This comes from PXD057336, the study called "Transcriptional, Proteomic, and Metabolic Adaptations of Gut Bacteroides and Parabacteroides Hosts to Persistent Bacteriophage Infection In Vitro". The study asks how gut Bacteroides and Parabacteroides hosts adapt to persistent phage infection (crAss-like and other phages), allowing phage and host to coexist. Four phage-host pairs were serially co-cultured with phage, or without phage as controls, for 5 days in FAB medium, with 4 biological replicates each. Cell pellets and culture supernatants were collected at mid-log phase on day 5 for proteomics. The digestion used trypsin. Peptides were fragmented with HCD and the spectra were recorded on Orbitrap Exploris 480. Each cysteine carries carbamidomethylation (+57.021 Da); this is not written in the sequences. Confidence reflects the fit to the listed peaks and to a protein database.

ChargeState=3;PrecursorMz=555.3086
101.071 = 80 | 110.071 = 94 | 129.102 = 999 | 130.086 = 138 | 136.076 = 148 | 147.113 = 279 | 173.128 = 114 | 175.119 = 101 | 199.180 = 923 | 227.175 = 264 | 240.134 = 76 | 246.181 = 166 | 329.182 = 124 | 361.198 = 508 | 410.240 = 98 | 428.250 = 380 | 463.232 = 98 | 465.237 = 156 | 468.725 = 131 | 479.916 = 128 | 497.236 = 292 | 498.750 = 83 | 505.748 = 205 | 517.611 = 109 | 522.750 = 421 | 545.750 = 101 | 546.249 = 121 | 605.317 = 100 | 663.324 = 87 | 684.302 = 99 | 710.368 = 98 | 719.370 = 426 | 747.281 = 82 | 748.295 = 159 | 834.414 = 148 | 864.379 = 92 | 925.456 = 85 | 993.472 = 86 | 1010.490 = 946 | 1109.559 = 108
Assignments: 147.113 (y1) | 246.181 (y2) | 605.317 (y5) | 1010.490 (y9) | 505.748 (y9++) | 1109.559 (y10) | 719.370 (y13++) | 479.916 (y13+++) | 517.611 (y14+++) | 227.175 (b2) | 129.102 (y1-H2O) | 130.086 (y1-NH3) | 993.472 (y9-NH3) | 497.236 (y9-NH3++) | 710.368 (y13-H2O++) | 199.180 (a2) | 329.182 (int(AEK)) | 428.250 (int(AEKV)) | 110.071 (imm. H)
Candidate peptides:
- LIAEKVPGNHTEEVK (medium)
- IIAEKVPGNHTEEVK (very low)
The sequence fits with Ile and with Leu.